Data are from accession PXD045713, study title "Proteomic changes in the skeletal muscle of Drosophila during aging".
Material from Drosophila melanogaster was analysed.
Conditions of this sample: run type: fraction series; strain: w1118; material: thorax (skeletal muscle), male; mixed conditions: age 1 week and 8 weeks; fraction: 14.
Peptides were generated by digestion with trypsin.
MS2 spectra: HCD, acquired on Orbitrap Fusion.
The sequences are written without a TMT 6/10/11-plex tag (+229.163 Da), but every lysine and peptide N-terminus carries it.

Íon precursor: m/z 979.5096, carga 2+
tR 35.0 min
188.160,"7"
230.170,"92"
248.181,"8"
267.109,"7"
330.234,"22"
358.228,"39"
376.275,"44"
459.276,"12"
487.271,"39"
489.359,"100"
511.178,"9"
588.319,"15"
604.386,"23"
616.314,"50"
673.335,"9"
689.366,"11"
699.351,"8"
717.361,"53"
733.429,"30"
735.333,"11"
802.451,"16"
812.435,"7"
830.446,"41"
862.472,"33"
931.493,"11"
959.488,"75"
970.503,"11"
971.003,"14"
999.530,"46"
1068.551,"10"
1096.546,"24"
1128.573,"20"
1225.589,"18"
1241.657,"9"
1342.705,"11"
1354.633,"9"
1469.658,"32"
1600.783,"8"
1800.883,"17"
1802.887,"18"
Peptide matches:
1. QEETLEHEEDLK: 99%
Mods: only the fixed ones
Formula: C78[13C]8H138N18[15N]2O31
Share of listed intensity explained: 94%
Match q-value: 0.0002
Protein: Titin (sls, Q9I7U4)
Organism: Drosophila melanogaster
Measured neutral mass: 1957.005 Da
Explained peaks:
188.160,"7" (unknown)
230.170,"92" (tag ion)
248.181,"8" (unknown)
267.109,"7" (int(EH))
330.234,"22" (a1)
358.228,"39" (b1)
376.275,"44" (y1)
459.276,"12" (a2)
487.271,"39" (b2)
489.359,"100" (y2)
511.178,"9" (int(HEED))
588.319,"15" (a3)
604.386,"23" (y3)
616.314,"50" (b3)
673.335,"9" (unknown)
689.366,"11" (a4)
699.351,"8" (b4-H2O)
717.361,"53" (b4)
733.429,"30" (y4)
735.333,"11" (b10^2)
802.451,"16" (a5)
812.435,"7" (b5-H2O)
830.446,"41" (b5)
862.472,"33" (y5)
931.493,"11" (a6)
959.488,"75" (b6)
970.503,"11" (precursor-H2O^2)
971.003,"14" (precursor-NH3^2)
999.530,"46" (y6)
1068.551,"10" (a7)
1096.546,"24" (b7)
1128.573,"20" (y7)
1225.589,"18" (b8)
1241.657,"9" (y8)
1342.705,"11" (y9)
1354.633,"9" (b9)
1469.658,"32" (b10)
1600.783,"8" (y11)
1800.883,"17" (unknown)
1802.887,"18" (unknown)